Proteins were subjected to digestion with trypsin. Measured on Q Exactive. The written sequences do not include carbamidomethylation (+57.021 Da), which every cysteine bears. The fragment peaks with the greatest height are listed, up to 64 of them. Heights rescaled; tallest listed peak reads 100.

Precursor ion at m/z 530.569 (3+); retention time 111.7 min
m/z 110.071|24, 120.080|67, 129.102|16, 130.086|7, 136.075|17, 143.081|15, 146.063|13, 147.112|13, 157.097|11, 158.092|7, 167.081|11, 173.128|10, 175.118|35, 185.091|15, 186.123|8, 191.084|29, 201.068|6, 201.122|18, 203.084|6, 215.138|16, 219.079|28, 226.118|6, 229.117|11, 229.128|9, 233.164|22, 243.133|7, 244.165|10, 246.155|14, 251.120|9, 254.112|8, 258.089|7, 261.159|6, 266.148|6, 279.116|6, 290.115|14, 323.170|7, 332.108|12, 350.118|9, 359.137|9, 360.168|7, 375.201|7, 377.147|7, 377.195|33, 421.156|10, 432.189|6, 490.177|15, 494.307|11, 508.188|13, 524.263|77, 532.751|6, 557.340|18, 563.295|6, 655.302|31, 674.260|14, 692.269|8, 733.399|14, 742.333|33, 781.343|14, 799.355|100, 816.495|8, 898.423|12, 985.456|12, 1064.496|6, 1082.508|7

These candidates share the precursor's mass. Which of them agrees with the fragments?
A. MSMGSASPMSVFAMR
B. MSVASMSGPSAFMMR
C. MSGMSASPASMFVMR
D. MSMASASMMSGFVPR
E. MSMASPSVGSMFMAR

Candidate E.

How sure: 99%
Annotated peaks: y7 (799.355); y4 (524.263); immonium F (120.080); y1 (175.118); y6 (742.333); y3 (377.195); y5 (655.302); a2 (191.084); b2 (219.079); int. VG-28 (129.102); int. SP (185.091); b5-18 (490.177); b7-18 (674.260); int. SMA (290.115); y2 (246.155); y7-18 (781.343); b5 (508.188); b3-18 (332.108); y8 (898.423); y9 (985.456); int. VG (157.097); int. SP-18 (167.081); b4 (421.156); int. MF-28 (251.120); b3 (350.118); y2-17 (229.128); b7 (692.269); int. SMAS (377.147); y10 (1082.508); y1-17 (158.092); y3-17 (360.168); y10-18(2+) (532.751); int. MF (279.116); y10-18 (1064.496); b2-18 (201.068); int. MA (203.084)